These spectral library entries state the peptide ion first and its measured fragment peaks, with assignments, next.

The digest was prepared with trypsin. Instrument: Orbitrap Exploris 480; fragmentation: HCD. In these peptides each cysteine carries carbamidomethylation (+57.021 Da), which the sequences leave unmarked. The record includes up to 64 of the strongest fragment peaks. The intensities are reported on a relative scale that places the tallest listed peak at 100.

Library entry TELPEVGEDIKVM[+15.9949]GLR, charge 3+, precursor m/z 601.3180
120.081 6
129.102 22
136.076 6
140.071 9
147.113 6
159.093 5
168.066 5
175.119 8 y1
183.150 11 internal LP-28
185.092 18
187.072 4 internal GE
199.107 18 internal PE-28
200.139 9
201.124 7
203.103 66 a2
211.144 8 internal LP
213.087 31 b2-18
227.103 43 internal PE
228.966 5
231.097 100 b2
302.099 4 internal GED
326.172 16 b3-18
344.180 5 b3
345.226 4 y3
401.168 4 internal VGED
416.757 10 y7^2
428.260 5 y4-64
438.713 19
486.925 13 y13^3
487.258 14 y13^3+i
492.263 5 y4
527.329 7 y5-64
535.300 5 y10-64^2
544.754 24
567.302 15 y10^2
584.839 11 y11-64^2
591.331 9 y5
616.836 21 y11^2
627.261 10 internal PEVGED
640.354 4
649.348 5
655.429 8 y6-64
681.365 8 y12^2
682.353 5
697.885 29 y13-64^2
719.422 8 y6
729.885 40 y13^2
768.514 5 y7-64
786.428 5 y14^2
832.508 7 y7
875.415 19
876.420 43
877.412 11
883.534 4 y8-64
947.534 5 y8
975.521 9
990.447 4
991.448 15
1069.607 14 y10-64
1088.497 7
1133.609 16 y10
1168.666 9 y11-64
1232.675 7 y11
1297.708 5 y12-64
Probability: 0.99

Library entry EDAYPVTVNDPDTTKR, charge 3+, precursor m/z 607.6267
120.080 27
129.102 45
130.086 39
136.076 46 imm(Y)
141.102 10
147.113 71
169.098 18
169.134 18
173.128 7
175.118 5 y1
185.092 7
197.128 7
218.149 20
227.066 6 b2-18
228.962 5
228.993 10
245.076 12 b2
256.130 5
297.192 9
298.105 5 b3-18
298.176 10
315.202 86
316.112 9 b3
359.198 8 y6^2
402.234 22
406.700 5
427.212 5
441.210 12
444.239 5
449.716 5
450.215 9
475.738 5
505.313 6 y4
573.796 6 y10^2
592.308 6
598.304 18
598.802 31
626.306 6
664.323 15
665.328 18
671.854 17 y12^2
672.346 6
717.389 29 y6
783.396 10
784.404 18
811.377 15
812.396 36
832.416 5 y7
854.406 9
870.428 24
871.428 45
880.416 14
881.412 30
898.424 42
899.426 100
946.456 15 y8
1038.520 8
1039.521 41
1045.525 7 y9
1057.517 5
1066.518 11
1067.515 45
1085.531 14
1146.564 11 y10
Probability: 0.99

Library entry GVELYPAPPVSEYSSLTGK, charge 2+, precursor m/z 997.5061
129.102 26 a2
136.076 11 imm(Y)
157.097 35 b2
159.092 10
159.197 4
169.097 6 internal PA
170.060 5
175.119 6
215.139 4 internal LT
221.092 6
228.980 6
243.133 7 internal EL
246.156 5
272.124 5
275.139 5
286.139 68 b3
305.128 9
320.159 6
322.155 22
350.149 8
354.203 5
371.229 9 a4
390.143 6
399.224 31 b4
404.181 14
407.171 13
449.205 9
463.218 5
517.265 10
534.292 14 a5
546.279 16
562.286 8 b5
604.241 6
632.824 75 y12^2
716.876 4 y14^2
755.394 7 y7
798.403 5 y15^2
841.402 6
842.387 5
859.405 46
884.442 5 y8
960.471 5
971.465 11 y9
987.468 4
988.461 4
1044.486 22
1061.514 4
1128.545 6
1145.531 17
1167.588 12 y11
1229.607 5
1242.556 4
1246.630 7 y12-18
1259.577 21
1264.641 88 y12
1335.682 11 y13
1372.661 12
1414.724 6 y14-18
1432.733 100 y14
1487.688 16
1595.799 10 y15
1643.787 12
1644.776 14
1645.748 4
Probability: 0.99

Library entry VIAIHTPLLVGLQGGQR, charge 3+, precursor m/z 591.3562
120.081 13
126.606 3
129.102 19
136.076 8
143.118 21 internal GL-28
147.113 4
148.311 4
157.134 11 internal IA-28
159.093 5
171.114 10 internal GL
173.129 4
175.119 19 y1
185.130 5 internal IA
185.165 37 a2
195.086 4
201.123 6
204.134 6
213.160 11 b2
228.960 9
228.991 17
239.114 7 internal HT
242.152 5 internal LQ
264.139 6
264.633 5 y5-17^2
282.146 6
284.197 6 b3
293.876 4
299.175 4
322.189 6 internal AIH
341.159 5
360.198 7 y3
377.266 4
400.195 5 y4-17
417.221 55 y4
423.239 7
527.263 4
528.257 15 y5-17
531.328 4
534.340 11 b5
545.278 48 y5
617.374 5 b6-18
635.386 39 b6
658.366 15 y6
694.854 6
698.365 11 y7-17
715.384 100 y7
732.438 6 b7
745.391 5
746.453 5
814.452 35 y8
817.526 5 a8
827.510 7 b8-18
845.521 39 b8
927.540 9 y9
930.616 7 a9
958.606 26 b9
1040.651 5
1114.700 12 b11
1137.684 14 y11
1138.669 7
1238.718 6 y12
Probability: 0.99

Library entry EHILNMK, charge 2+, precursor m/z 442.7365
129.102 47 y1-18
130.086 34 y1-17
147.113 55 y1
156.077 3
166.061 12
169.134 7
176.082 9
183.113 3
194.093 4
197.128 8
199.181 4 internal IL-28
201.123 47
204.076 5
216.098 10
218.096 4
221.103 45
223.155 7 internal HI-28
227.175 5 internal IL
228.134 12 internal LN
228.962 3
228.994 5
229.118 20
239.114 9 a2
246.182 4
249.098 100 b2-18
250.083 8
250.107 4
251.151 8 internal HI
260.144 4 y2-18
267.109 58 b2
278.154 25 y2
279.153 3
315.167 5
325.225 3
327.131 5
334.188 7
341.218 20 internal ILN
343.234 67
345.141 5
359.176 3 internal LNM
362.182 29 b3-18
375.169 10 y3-17
378.215 42 y6^2
380.193 23 b3
392.195 30 y3
396.260 3
425.221 3
433.731 22 precursor-18^2
475.267 9 b4-18
478.276 5 internal HILN
488.254 4 y4-17
493.279 6 b4
505.280 47 y4
544.289 3
556.347 5
561.318 3
589.307 15 b5-18
601.344 3 y5-17
607.323 9 b5
609.314 3
618.363 52 y5
657.393 51
768.426 13
786.436 34
Probability: 0.99